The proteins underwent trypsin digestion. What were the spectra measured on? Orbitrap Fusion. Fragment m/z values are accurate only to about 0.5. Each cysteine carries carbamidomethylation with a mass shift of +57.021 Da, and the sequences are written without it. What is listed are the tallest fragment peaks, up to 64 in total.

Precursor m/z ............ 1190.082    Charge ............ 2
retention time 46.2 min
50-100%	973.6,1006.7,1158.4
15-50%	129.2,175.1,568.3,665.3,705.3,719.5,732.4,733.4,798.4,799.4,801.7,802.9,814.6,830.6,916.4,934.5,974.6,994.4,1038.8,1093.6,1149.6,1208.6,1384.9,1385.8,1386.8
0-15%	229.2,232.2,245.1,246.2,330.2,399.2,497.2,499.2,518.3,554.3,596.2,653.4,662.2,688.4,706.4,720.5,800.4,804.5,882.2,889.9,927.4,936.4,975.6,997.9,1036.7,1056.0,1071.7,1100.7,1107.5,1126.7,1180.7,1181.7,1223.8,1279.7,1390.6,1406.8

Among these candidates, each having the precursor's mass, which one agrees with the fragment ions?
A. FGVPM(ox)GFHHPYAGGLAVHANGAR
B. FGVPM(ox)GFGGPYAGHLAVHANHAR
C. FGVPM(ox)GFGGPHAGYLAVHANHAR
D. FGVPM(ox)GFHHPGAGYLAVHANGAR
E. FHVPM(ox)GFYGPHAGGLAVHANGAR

C, that is, FGVPM(ox)GFGGPHAGYLAVHANHAR. Matched b and y fragment ions: 7 for A, 10 for B, 12 for C, 8 for D and 6 for E.

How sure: firm, 99%
Annotated peaks: y1 175.1 | y4 497.2 | y5 568.3 | y6 705.3 | y7 804.5 | y11 1208.6 | y12 1279.7 | y16^2 814.6 | y18^2 916.4 | y20^2 1038.8 | y2-NH3 229.2 | y6-NH3 688.4 | y6 iso1 706.4